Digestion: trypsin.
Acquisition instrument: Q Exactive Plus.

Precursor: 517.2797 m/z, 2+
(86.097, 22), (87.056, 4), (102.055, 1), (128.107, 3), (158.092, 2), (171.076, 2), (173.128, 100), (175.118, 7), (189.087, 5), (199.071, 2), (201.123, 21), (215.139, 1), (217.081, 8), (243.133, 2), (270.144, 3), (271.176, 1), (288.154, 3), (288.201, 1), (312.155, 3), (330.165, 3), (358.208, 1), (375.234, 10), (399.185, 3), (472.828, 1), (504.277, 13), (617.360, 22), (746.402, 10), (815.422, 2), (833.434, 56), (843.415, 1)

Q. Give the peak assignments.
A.
175.118: y1 +R
288.201: y2 +L
375.234: y3 +S
504.277: y4 +E
617.360: y5 +L
746.402: y6 +E
833.434: y7 +S
201.123: b2 +SL
288.154: b3 +S
158.092: y1-NH3
271.176: y2-NH3
358.208: y3-NH3
815.422: y7-H2O
270.144: b3-H2O
399.185: b4-H2O
173.128: a2
189.087: int SE-CO
199.071: int SE-H2O
215.139: int EL-CO
217.081: int SE
243.133: int EL
312.155: int LSE-H2O
330.165: int LSE
86.097: Imm-L/I
102.055: Imm-E

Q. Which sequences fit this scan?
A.
#1 SLSELESLR [confident]

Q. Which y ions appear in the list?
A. y1, y2, y3, y4, y5, y6 and y7.

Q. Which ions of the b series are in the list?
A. b2 and b3.

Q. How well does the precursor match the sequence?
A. Referenced to the computed m/z of 517.2798, the error is -0.3 ppm.